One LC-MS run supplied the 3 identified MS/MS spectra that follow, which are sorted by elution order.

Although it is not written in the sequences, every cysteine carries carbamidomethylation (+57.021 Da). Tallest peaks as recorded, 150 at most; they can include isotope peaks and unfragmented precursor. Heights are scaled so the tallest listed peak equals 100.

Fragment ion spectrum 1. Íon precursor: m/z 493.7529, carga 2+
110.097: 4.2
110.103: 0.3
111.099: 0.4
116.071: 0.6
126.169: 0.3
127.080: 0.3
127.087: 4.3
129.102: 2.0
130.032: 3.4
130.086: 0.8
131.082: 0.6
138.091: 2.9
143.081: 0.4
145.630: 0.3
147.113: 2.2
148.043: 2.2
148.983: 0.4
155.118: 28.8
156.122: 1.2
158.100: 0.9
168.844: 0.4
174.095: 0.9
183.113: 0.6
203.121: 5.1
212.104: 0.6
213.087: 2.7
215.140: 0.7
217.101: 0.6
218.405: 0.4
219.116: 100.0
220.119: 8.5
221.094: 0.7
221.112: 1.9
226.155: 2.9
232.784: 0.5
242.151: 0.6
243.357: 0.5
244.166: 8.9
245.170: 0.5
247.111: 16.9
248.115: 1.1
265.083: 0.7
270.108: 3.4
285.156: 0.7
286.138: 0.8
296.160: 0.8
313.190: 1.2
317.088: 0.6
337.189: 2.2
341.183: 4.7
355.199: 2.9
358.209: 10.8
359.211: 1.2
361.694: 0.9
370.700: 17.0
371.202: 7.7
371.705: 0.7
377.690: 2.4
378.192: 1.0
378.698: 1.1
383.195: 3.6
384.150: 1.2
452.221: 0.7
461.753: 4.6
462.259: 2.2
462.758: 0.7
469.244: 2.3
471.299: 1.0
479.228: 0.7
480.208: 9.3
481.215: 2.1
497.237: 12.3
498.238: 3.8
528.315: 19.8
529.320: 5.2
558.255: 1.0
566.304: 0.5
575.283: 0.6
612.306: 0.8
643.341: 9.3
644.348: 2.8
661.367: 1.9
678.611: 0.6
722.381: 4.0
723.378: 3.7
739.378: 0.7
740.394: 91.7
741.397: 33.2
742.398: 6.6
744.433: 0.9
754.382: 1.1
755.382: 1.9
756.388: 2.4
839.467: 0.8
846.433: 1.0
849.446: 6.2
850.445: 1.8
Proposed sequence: M(+15.99)VPDGINPK 99%
Modifications: oxidation on M1 | Intensity explained: 78%
Labelled peaks: y1-H2O at 129.10, y1-NH3 at 130.09, y1 at 147.11, b2-CH4SO at 183.11, int. NP at 212.10, int. PD at 213.09, a2 at 219.12, a2 isotope at 220.12, y2-H2O at 226.16, y2 at 244.17, y2 isotope at 245.17, b2 at 247.11, b2 isotope at 248.12, int. PDG at 270.11, int. GIN at 285.16, int. DGI at 286.14, y3-NH3 at 341.18, y3 at 358.21, y3 isotope at 359.21, y7-H2O²⁺ at 361.69, y7²⁺ at 370.70, y7²⁺ isotope at 371.20, y7²⁺ 2nd isotope at 371.71, int. PDGI at 383.20, precursor-CH4SO²⁺ at 461.75, precursor-CH4SO²⁺ isotope at 462.26, precursor-CH4SO²⁺ 2nd isotope at 462.76, int. PDGIN at 497.24, int. PDGIN isotope at 498.24, y5 at 528.32, y5 isotope at 529.32, y6 at 643.34, y6 isotope at 644.35, y7-H2O at 722.38, y7-H2O isotope at 723.38, y7 at 740.39, y7 isotope at 741.40, y7 2nd isotope at 742.40, y8 at 839.47

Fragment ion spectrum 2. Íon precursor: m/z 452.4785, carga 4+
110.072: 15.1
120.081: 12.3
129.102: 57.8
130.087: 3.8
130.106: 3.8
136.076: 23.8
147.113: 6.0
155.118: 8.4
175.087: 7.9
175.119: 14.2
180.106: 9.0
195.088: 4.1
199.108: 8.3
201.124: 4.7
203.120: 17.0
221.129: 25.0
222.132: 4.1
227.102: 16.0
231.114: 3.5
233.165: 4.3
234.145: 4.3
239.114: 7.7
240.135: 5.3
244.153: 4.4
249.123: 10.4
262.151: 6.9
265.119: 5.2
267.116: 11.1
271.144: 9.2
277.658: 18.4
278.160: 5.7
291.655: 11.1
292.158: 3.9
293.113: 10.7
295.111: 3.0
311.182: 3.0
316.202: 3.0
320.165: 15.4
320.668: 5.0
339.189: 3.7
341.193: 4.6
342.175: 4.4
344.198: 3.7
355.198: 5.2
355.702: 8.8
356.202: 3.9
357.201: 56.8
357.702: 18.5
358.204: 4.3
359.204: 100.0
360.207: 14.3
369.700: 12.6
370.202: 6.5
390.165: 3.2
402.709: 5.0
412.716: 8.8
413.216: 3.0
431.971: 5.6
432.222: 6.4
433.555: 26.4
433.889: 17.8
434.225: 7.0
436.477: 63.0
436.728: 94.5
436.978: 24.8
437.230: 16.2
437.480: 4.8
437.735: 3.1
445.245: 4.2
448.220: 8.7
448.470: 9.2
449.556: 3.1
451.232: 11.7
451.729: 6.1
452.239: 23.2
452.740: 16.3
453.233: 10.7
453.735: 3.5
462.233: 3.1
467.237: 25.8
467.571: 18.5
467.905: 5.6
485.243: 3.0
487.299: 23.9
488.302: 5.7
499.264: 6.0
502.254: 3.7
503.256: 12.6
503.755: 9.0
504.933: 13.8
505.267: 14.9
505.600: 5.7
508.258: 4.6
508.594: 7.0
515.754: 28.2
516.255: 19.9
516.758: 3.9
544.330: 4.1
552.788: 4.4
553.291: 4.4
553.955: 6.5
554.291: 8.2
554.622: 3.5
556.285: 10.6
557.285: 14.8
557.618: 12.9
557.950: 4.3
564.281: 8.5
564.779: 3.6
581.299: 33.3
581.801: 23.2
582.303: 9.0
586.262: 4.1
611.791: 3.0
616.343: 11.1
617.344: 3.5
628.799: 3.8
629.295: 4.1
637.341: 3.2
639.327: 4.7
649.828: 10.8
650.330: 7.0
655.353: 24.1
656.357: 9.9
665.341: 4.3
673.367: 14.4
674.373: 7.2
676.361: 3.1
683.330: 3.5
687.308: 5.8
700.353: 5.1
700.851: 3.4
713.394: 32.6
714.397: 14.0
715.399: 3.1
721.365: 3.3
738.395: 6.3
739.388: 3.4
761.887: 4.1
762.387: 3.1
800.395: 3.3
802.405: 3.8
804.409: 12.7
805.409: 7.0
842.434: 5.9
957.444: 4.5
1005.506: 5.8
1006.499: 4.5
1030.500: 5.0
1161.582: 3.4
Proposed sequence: M(+15.99)FITHGVYEPEKPSR 99%
Modifications: oxidation on M1 | Intensity explained: 61%
Labelled peaks: immonium H at 110.07, immonium F at 120.08, immonium Y at 136.08, y1 at 175.12, y3²⁺ at 180.11, int. HG at 195.09, int. EP-CO at 199.11, int. EP at 227.10, b2-CH4SO at 231.11, int. TH at 239.11, y4²⁺ at 244.15, y2 at 262.15, int. YE-CO at 265.12, a2 at 267.12, int. YE at 293.11, b2 at 295.11, y3-H2O at 341.19, y3-NH3 at 342.18, b3-CH4SO at 344.20, int. PEK at 355.20, y6²⁺ at 357.20, y6²⁺ isotope at 357.70, y6²⁺ 2nd isotope at 358.20, y3 at 359.20, y3 isotope at 360.21, int. YEP at 390.17, y7-H2O²⁺ at 412.72, y7-H2O²⁺ isotope at 413.22, y11³⁺ at 433.56, y11³⁺ isotope at 433.89, y11³⁺ 2nd isotope at 434.23, precursor-CH4SO⁴⁺ at 436.48, precursor-CH4SO⁴⁺ isotope at 436.73, precursor-CH4SO⁴⁺ 2nd isotope at 436.98, precursor-CH4SO⁴⁺ 3rd isotope at 437.23, b4-CH4SO at 445.25, precursor-NH3⁴⁺ at 448.22, precursor-NH3⁴⁺ isotope at 448.47, y12³⁺ at 467.24, y12³⁺ isotope at 467.57, y12³⁺ 2nd isotope at 467.91, y4 at 487.30, y4 isotope at 488.30, int. FITH at 499.26, y8²⁺ at 503.26, y8²⁺ isotope at 503.76, y13³⁺ at 504.93, y13³⁺ isotope at 505.27, y13³⁺ 2nd isotope at 505.60, y9²⁺ at 552.79, y9²⁺ isotope at 553.29, y14³⁺ at 553.96, y14³⁺ isotope at 554.29, y14³⁺ 2nd isotope at 554.62, y10²⁺ at 581.30, y10²⁺ isotope at 581.80, b5-CH4SO at 582.30, y5 at 616.34, y5 isotope at 617.34, b6-CH4SO at 639.33, y11²⁺ at 649.83, y11²⁺ isotope at 650.33, y12²⁺ at 700.35, y12²⁺ isotope at 700.85, y6 at 713.39, y6 isotope at 714.40, y6 2nd isotope at 715.40, b7-CH4SO at 738.40, y7 at 842.43, y8 at 1005.51, b9-CH4SO at 1030.50, y10 at 1161.58

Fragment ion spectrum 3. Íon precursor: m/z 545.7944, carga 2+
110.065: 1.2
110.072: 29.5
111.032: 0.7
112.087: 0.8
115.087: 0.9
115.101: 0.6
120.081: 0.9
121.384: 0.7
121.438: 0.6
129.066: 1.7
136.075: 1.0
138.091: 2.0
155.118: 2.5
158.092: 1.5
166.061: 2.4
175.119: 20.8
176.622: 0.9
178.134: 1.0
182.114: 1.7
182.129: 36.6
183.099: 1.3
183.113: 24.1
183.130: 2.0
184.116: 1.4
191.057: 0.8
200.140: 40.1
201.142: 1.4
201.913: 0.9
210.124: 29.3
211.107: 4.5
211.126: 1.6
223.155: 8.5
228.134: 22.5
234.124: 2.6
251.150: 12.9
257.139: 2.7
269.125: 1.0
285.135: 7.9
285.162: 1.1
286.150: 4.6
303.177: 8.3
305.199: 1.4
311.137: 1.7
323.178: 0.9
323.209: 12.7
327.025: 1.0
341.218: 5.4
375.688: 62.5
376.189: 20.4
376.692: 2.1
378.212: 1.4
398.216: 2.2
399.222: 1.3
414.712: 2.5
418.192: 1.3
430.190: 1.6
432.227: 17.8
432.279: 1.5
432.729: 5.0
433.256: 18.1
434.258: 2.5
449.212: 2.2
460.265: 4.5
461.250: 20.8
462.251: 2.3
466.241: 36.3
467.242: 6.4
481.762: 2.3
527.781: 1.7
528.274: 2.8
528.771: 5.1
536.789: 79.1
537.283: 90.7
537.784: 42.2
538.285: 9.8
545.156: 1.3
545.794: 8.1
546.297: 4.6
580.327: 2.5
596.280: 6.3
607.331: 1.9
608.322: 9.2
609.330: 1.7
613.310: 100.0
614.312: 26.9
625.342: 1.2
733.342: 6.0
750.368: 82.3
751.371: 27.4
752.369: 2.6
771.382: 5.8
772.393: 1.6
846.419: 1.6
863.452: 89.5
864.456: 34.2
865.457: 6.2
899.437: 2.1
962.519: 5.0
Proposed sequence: QVLHFYQR 99%
Modifications: none | Intensity explained: 88%
Labelled peaks: immonium H at 110.07, immonium R-NH3 at 112.09, immonium F at 120.08, immonium Y at 136.08, y1-NH3 at 158.09, y1 at 175.12, a2 at 200.14, a2 isotope at 201.14, b2-H2O at 210.12, b2-NH3 at 211.11, b2-H2O isotope at 211.13, int. LH-CO at 223.16, b2 at 228.13, int. LH at 251.15, int. HF-CO at 257.14, int. HF at 285.14, y2-NH3 at 286.15, y2 at 303.18, int. FY at 311.14, b3-H2O at 323.21, b3 at 341.22, y5²⁺ at 375.69, y5²⁺ isotope at 376.19, y5²⁺ 2nd isotope at 376.69, int. LHF at 398.22, y6²⁺ at 432.23, y6²⁺ isotope at 432.73, y3-NH3 at 449.21, b4-H2O at 460.27, b4-NH3 at 461.25, b4-NH3 isotope at 462.25, y3 at 466.24, y3 isotope at 467.24, y7²⁺ at 481.76, precursor-H2O²⁺ at 536.79, precursor-NH3²⁺ at 537.28, precursor-NH3²⁺ isotope at 537.78, precursor-NH3²⁺ 2nd isotope at 538.29, precursor²⁺ at 545.79, precursor²⁺ isotope at 546.30, y4-NH3 at 596.28, b5-H2O at 607.33, b5-NH3 at 608.32, b5-NH3 isotope at 609.33, y4 at 613.31, y4 isotope at 614.31, b5 at 625.34, y5-NH3 at 733.34, y5 at 750.37, y5 isotope at 751.37, y5 2nd isotope at 752.37, b6-NH3 at 771.38, y6-NH3 at 846.42, y6 at 863.45, y6 isotope at 864.46, y6 2nd isotope at 865.46, b7-NH3 at 899.44, y7 at 962.52

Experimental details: This one is from Homo sapiens. The proteins were cleaved with trypsin. Fragmented by HCD.